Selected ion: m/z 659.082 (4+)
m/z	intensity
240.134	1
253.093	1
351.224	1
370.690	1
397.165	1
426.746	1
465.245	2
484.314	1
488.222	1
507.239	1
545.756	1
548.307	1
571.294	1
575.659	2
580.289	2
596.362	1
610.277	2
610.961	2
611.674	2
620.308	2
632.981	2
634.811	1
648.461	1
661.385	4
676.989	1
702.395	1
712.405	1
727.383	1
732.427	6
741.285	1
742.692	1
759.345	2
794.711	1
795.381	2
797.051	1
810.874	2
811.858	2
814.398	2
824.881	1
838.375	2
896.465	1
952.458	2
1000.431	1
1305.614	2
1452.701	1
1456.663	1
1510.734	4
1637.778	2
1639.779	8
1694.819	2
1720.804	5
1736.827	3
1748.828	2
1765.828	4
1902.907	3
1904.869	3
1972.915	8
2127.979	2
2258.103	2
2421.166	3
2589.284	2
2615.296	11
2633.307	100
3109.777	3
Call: VIHDNFGIVEGLMTTVHAITATQK and a calcium ion in place of two protons (+37.947 Da), position not fixed by the fragments - 40%
Neutral mass: 2632.299 Da
Fragment matches: 548.307 -> y5 | 661.385 -> y6 | 732.427 -> y7 | 2421.166 -> y22 | 465.245 -> b4 | 896.465 -> b8 | 610.277 -> b11(2+) | 1972.915 -> b18 | 2258.103 -> b21 | 824.881 -> b15-NH3(2+) | 2633.307 -> prec

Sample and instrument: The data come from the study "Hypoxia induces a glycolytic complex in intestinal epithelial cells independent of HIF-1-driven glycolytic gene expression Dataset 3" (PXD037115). The material is from Homo sapiens. The study asks how hypoxia promotes glycolysis beyond HIF-1-driven transcription of glycolytic enzymes. Rate-limiting glycolytic enzymes were immunoprecipitated from Caco-2 intestinal epithelial cells kept in normoxia or hypoxia (1% O2), and their interactomes were analysed by mass spectrometry. Experimental condition: strain: Caco-2; material: cells. Protease: trypsin. The experiment used Q Exactive as its mass spectrometer. Where isotope peaks gave a fragment's charge, it was converted to its singly charged m/z.